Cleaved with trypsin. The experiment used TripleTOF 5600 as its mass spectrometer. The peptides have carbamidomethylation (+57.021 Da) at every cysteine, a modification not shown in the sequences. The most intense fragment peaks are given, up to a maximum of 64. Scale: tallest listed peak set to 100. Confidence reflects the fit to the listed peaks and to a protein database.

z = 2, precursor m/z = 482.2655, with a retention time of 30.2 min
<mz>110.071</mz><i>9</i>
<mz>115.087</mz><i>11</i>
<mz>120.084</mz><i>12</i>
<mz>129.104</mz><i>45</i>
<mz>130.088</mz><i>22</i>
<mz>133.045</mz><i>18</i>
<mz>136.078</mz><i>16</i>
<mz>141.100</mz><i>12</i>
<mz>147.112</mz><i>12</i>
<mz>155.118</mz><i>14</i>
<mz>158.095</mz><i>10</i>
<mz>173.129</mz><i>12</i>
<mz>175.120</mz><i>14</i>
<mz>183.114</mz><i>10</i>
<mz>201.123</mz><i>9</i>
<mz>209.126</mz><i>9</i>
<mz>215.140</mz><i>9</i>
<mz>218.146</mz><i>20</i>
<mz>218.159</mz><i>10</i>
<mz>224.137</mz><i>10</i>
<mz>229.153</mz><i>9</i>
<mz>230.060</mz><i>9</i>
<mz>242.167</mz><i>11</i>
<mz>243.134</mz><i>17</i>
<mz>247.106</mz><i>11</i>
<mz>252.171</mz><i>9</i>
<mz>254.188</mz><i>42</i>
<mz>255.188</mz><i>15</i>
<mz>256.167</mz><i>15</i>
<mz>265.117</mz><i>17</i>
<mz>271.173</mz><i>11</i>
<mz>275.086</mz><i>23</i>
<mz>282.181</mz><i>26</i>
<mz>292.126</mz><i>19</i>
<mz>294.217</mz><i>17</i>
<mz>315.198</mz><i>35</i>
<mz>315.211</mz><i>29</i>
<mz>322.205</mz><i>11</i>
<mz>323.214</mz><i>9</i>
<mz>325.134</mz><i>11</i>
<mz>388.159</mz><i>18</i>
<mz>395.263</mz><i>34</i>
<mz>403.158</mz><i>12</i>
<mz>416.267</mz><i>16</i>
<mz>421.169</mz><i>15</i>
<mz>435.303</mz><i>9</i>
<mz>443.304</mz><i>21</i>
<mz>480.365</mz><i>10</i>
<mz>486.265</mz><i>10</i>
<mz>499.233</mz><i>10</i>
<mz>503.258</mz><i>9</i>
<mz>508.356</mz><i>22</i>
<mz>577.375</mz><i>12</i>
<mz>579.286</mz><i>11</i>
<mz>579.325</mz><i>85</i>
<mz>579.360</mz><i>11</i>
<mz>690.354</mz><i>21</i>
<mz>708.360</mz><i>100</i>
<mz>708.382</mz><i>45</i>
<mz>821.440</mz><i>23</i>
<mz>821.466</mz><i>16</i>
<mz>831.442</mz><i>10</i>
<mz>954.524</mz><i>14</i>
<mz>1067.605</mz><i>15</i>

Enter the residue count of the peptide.
The peptide is 8 residues long.

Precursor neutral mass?
The m/z less the proton mass (1.00728), all multiplied by 2, is 962.516 Da.

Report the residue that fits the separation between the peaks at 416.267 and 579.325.
The spacing of 163.058 matches tyrosine (Y), whose residue mass is 163.063.

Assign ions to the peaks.
y1	175.120
y3	416.267
y4	579.325
y5	708.360
y6	821.440
b3	256.167
y1-NH3	158.095
y2-NH3	271.173
y5-H2O	690.354
a2	115.087
immonium Y	136.078

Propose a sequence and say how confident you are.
{"AAIEYQLR": "almost certain, 98%"}